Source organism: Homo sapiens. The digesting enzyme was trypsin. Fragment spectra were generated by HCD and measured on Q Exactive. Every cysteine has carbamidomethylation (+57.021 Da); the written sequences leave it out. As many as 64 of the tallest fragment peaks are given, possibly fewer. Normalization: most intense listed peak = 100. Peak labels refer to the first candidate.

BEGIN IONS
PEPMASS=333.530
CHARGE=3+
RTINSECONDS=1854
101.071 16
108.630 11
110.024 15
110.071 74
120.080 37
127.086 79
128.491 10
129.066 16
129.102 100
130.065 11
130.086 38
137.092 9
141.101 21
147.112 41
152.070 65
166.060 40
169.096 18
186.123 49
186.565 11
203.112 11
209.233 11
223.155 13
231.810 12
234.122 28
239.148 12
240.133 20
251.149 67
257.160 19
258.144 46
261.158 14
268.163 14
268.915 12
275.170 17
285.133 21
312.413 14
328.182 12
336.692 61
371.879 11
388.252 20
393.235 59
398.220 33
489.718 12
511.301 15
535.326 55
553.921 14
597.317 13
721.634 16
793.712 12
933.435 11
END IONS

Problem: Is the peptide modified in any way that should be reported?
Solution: None to report.

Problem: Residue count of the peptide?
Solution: Peptide length = 8 residues.

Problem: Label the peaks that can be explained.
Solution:
m/z 147.112: y1
m/z 275.170: y2
m/z 388.252: y3
m/z 535.326: y4
m/z 268.163: y4²⁺
m/z 336.692: y5²⁺
m/z 393.235: y6²⁺
m/z 129.102: y1-H2O
m/z 130.086: y1-NH3
m/z 257.160: y2-H2O
m/z 258.144: y2-NH3
m/z 328.182: y5-NH3²⁺
m/z 186.123: a2
m/z 511.301: internal LHFL
m/z 101.071: immonium Q
m/z 110.071: immonium H
m/z 120.080: immonium F

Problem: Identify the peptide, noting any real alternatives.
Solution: NVLHFLQK
Probability: 0.99
Also possible: nothing close